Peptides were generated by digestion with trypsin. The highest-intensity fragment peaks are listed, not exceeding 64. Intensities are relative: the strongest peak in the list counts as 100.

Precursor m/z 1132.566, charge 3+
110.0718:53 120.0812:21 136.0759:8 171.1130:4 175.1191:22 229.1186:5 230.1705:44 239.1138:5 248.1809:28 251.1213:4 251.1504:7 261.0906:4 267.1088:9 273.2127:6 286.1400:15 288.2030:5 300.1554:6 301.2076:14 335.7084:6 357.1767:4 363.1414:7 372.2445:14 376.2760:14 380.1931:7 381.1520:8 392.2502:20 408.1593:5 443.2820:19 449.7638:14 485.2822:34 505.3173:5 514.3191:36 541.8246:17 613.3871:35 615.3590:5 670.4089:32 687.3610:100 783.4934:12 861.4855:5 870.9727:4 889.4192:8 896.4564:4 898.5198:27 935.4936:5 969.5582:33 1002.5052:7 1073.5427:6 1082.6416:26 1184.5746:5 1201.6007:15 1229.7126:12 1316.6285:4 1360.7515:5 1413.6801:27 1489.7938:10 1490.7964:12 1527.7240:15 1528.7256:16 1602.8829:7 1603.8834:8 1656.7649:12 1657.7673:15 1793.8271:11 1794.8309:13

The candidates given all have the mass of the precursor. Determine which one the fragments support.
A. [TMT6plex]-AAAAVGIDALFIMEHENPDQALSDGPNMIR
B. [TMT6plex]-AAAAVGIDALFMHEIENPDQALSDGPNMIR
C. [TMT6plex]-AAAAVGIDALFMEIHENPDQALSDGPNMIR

Which one? C, [TMT6plex]-AAAAVGIDALFMEIHENPDQALSDGPNMIR. Matched b and y ions per candidate: 24 for A, 23 for B and 26 for C.

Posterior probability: 99%
Ion assignments: 110.0718 [immonium H]; 120.0812 [immonium F]; 171.1130 [internal AV]; 175.1191 [y1+]; 229.1186 [internal ID]; 230.1705 [cleaved tag]; 239.1138 [internal HE-CO]; 251.1504 [internal IH]; 261.0906 [internal ME]; 267.1088 [internal HE]; 273.2127 [a1+]; 286.1400 [internal GID]; 288.2030 [y2+]; 300.1554 [internal IDA]; 301.2076 [b1+]; 357.1767 [internal GIDA]; 363.1414 [internal HEN-H2O]; 372.2445 [b2+]; 380.1931 [internal EIH]; 381.1520 [internal HEN]; 408.1593 [internal FME]; 443.2820 [b3+]; 514.3191 [b4+]; 613.3871 [b5+]; 670.4089 [b6+]; 687.3610 [y6+]; 783.4934 [b7+]; 889.4192 [y8+]; 898.5198 [b8+]; 969.5582 [b9+]; 1002.5052 [y9+]; 1073.5427 [y10+]; 1082.6416 [b10+]; 1184.5746 [y11-NH3+]; 1201.6007 [y11+]; 1229.7126 [b11+]; 1316.6285 [y12+]; 1360.7515 [b12+]; 1413.6801 [y13+]; 1489.7938 [b13+]; 1490.7964 [b13+ iso1]; 1527.7240 [y14+]; 1528.7256 [y14+ iso1]; 1602.8829 [b14+]; 1603.8834 [b14+ iso1]; 1656.7649 [y15+]; 1657.7673 [y15+ iso1]; 1793.8271 [y16+]; 1794.8309 [y16+ iso1]